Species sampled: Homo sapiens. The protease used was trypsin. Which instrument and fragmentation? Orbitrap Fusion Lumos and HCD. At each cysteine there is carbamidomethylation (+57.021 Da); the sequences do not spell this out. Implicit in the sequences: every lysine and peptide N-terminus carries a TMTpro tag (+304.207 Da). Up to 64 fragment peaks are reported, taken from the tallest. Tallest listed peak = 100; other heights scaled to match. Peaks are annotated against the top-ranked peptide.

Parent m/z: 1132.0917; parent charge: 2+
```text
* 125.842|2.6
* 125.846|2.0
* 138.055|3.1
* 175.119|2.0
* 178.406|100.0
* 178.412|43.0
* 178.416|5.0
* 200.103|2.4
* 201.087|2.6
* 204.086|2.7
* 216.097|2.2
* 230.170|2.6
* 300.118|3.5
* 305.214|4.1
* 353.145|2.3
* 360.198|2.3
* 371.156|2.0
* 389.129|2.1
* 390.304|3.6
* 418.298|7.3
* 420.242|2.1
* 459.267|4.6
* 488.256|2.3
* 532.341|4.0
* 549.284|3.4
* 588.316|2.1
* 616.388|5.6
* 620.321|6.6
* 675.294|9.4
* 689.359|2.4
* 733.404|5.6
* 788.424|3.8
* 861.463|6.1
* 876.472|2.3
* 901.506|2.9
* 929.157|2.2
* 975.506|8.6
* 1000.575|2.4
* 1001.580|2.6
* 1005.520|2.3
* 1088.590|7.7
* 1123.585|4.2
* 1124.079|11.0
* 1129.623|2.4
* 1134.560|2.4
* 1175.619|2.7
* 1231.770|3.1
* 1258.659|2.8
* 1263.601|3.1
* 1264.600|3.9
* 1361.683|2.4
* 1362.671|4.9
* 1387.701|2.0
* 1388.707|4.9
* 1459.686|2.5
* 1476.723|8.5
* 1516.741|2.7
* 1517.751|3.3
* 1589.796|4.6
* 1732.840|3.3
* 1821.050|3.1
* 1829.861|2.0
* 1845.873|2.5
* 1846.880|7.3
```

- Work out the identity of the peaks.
  m/z 175.119: y(1)
m/z 360.198: y(3)
m/z 459.267: y(4)
m/z 588.316: y(5)
m/z 689.359: y(6)
m/z 788.424: y(7)
m/z 901.506: y(8)
m/z 1000.575: y(9)
m/z 1129.623: y(10)
m/z 1258.659: y(11)
m/z 1387.701: y(12)
m/z 1516.741: y(13)
m/z 1845.873: y(16)
m/z 418.298: b(1)
m/z 532.341: b(2)
m/z 876.472: b(5)
m/z 1005.520: b(6)
m/z 1134.560: b(7)
m/z 1263.601: b(8)
m/z 1362.671: b(9)
m/z 390.304: a(1)
m/z 1123.585: precursor-NH3^2+
m/z 305.214: whole tag
m/z 1001.580: y(9) M+1
m/z 1124.079: precursor-NH3^2+ M+1
m/z 1264.600: b(8) M+1
m/z 1517.751: y(13) M+1

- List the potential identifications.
  LNSQEEEEVIVTEVGQR
Confidence: high, 99%

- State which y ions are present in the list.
  y1, y3, y4, y5, y6, y7, y8, y9, y10, y11, y12, y13 and y16.